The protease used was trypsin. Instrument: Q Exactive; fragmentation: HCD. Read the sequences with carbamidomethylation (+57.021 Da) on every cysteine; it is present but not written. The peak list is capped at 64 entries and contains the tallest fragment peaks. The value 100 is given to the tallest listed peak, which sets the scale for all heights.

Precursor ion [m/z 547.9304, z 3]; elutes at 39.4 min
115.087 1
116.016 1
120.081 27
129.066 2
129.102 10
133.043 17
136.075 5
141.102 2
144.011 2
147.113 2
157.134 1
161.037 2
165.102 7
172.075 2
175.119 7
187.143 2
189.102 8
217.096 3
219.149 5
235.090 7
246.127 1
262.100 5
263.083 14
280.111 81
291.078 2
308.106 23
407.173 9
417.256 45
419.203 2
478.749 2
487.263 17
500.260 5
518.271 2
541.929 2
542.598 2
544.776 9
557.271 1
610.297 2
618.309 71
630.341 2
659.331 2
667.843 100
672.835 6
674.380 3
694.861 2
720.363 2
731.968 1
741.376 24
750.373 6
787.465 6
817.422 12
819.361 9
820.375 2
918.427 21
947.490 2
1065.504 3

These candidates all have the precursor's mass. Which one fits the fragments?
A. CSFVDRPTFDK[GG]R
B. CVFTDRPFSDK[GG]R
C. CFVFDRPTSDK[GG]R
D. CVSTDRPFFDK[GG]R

Candidate C, CFVFDRPTSDK[GG]R. How many b and y ions match? 3 for A, 5 for B, 11 for C and 3 for D.

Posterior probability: 99%
Fragment matches:
mz,ion
175.119,y1
417.256,y2
720.363,y5
817.422,y6
487.263,y7^2
544.776,y8^2
618.309,y9^2
667.843,y10^2
741.376,y11^2
308.106,b2
407.173,b3
478.749,y7-17^2
659.331,y10-17^2
133.043,a1
280.111,a2
541.929,precursor-18^3
419.203,internal-FDR
518.271,internal-VFDR
120.081,imm(F)